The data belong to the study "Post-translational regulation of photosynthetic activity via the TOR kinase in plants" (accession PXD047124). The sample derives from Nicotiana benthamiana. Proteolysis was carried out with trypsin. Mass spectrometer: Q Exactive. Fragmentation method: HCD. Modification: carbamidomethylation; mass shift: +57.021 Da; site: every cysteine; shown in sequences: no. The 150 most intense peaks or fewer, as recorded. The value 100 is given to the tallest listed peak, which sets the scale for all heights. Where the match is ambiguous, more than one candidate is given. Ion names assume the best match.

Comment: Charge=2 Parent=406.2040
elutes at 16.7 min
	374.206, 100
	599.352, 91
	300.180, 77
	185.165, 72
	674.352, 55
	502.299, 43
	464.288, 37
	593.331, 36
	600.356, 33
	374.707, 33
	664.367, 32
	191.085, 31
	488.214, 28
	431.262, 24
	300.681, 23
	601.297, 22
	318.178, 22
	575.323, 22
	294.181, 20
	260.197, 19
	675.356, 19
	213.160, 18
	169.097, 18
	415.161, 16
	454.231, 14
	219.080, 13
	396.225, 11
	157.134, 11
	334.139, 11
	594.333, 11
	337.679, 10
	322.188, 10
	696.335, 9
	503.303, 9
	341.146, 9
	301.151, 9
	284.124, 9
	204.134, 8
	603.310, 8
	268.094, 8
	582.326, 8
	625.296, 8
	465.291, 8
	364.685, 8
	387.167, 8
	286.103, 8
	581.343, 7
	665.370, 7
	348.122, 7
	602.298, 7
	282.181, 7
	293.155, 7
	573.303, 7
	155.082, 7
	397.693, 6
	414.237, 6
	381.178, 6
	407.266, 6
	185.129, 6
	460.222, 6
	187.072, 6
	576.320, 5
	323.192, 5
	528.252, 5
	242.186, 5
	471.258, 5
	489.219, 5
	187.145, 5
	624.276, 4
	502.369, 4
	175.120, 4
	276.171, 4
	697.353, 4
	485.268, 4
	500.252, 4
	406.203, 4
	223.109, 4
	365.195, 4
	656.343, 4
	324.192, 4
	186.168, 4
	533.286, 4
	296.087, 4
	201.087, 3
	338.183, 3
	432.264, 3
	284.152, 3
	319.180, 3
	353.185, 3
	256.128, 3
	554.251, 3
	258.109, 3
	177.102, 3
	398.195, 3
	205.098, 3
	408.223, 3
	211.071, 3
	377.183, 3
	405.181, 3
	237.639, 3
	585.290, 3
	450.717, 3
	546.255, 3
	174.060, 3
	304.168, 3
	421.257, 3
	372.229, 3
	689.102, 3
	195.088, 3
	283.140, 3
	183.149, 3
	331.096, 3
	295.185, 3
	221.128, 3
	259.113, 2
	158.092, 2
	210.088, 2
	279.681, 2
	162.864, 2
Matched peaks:
- y2 +LK, 260.197
- y4 +GF, 464.288
- y5 +E, 593.331
- y6 +A, 664.367
- b2 +M(ox)A, 219.080
- b3 +E, 348.122
- y2-H2O, 242.186
- y5-H2O, 575.323
- b2-CH4SO, 155.082
- b3-CH4SO, 284.124
- b4-CH4SO, 341.146
- b5-CH4SO, 488.214
- b6-CH4SO, 601.297
- a2, 191.085
- p-CH4SO 2+, 374.206
- p-NH3 2+, 397.693
- p 2+, 406.203
- p-CH4SO 2+ isotope, 374.707
- p-NH3 2+ isotope, 398.195
- y4 isotope, 465.291
- b5-CH4SO isotope, 489.219
- y5 isotope, 594.333
- b6-CH4SO isotope, 602.298
- y6 isotope, 665.370
ID: M(ox)AEGFLK [0.40]; alternatively M(ox)AEGIFK [0.20]
More than one peptide fits the precursor and some of the fragments.